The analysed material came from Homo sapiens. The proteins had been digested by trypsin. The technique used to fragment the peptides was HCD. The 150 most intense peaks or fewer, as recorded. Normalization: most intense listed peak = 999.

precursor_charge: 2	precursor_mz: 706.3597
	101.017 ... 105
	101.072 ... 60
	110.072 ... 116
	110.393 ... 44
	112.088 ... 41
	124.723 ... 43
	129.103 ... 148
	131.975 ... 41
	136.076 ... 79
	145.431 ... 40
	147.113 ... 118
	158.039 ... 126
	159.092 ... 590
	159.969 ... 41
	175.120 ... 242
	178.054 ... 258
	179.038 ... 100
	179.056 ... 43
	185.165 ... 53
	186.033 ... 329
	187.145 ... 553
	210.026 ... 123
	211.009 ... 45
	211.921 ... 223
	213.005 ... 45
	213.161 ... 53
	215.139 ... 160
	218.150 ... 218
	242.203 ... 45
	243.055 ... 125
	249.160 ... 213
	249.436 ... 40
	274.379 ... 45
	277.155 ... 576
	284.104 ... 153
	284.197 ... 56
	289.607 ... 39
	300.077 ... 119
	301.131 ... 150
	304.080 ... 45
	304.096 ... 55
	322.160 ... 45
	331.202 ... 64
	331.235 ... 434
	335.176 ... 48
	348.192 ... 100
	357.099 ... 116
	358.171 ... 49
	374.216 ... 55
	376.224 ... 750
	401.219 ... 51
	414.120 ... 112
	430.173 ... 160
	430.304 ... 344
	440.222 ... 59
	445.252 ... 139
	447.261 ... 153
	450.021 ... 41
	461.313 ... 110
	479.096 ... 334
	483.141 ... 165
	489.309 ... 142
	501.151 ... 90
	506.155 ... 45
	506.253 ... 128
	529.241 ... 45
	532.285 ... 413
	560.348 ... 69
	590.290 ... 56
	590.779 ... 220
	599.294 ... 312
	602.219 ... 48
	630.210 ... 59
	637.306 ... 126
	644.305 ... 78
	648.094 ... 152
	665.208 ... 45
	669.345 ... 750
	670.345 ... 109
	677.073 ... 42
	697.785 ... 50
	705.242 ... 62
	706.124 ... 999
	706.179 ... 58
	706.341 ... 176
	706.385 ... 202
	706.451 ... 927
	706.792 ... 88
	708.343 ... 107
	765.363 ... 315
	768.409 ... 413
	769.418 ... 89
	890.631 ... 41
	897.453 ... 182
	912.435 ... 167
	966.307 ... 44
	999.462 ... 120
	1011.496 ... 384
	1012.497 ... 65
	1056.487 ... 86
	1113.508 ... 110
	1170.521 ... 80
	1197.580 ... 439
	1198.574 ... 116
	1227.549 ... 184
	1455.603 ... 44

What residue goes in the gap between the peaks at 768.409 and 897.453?
Measured gap 129.044 versus residue mass 129.043: a match to glutamate (E).

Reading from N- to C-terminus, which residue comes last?
Arginine, written R.

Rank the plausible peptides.
TIWNEVHSAGAAR
Confidence: secure, 99%

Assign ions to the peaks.
175.120 is y(1); 374.216 is y(4); 445.252 is y(5); 532.285 is y(6); 669.345 is y(7); 335.176 is y(7)^2+; 768.409 is y(8); 897.453 is y(9); 1011.496 is y(10); 506.253 is y(10)^2+; 1197.580 is y(11); 599.294 is y(11)^2+; 215.139 is b(2); 401.219 is b(3); 644.305 is b(5); 440.222 is y(9)-H2O^2+; 590.290 is y(11)-H2O^2+; 590.779 is y(11)-NH3^2+; 187.145 is a(2); 430.173 is internal WNE; 529.241 is internal WNEV; 110.072 is immonium H; 112.088 is immonium R-NH3; 159.092 is immonium W; 670.345 is y(7) 13C; 769.418 is y(8) 13C; 1012.497 is y(10) 13C; 1198.574 is y(11) 13C

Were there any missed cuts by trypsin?
There are none.

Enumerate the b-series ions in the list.
b2, b3 and b5.

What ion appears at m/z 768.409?
m/z 768.409 represents y(8), namely the last 8 residues (VHSAGAAR), charge 1+.